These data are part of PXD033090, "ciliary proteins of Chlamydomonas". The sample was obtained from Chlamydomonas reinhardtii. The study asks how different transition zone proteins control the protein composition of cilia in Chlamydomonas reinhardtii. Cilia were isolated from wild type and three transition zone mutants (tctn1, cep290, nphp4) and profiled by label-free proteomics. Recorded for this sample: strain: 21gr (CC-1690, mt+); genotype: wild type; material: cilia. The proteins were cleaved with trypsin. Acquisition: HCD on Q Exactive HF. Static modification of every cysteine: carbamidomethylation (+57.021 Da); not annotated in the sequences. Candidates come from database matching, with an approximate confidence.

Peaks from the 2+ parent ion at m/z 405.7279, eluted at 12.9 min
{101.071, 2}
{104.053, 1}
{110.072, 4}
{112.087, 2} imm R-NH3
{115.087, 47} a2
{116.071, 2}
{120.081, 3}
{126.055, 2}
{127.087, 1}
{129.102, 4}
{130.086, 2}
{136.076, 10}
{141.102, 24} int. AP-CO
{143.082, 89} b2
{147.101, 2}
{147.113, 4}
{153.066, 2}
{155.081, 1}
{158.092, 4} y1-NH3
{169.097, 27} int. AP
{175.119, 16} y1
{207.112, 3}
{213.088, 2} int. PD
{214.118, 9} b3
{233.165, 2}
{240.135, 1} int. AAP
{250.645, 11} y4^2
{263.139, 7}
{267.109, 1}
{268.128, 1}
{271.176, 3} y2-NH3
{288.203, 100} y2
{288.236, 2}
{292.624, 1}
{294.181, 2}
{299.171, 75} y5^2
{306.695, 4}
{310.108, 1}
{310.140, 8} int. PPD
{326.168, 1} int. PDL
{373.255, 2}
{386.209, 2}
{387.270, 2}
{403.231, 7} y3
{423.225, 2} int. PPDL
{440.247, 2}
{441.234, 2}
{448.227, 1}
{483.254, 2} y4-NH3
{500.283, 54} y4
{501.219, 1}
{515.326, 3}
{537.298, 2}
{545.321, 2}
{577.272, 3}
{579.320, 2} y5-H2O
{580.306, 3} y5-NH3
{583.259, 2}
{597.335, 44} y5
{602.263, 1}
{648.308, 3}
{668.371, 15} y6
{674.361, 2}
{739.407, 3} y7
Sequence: AAAPPDLR [confident, 99%]
Intensity explained: 85%
Cleavages seen: 7 of 7
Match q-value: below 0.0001
Source protein: Uncharacterized protein (CHLRE_17g724400v5, A8J6L0)
Neutral mass: 809.441 Da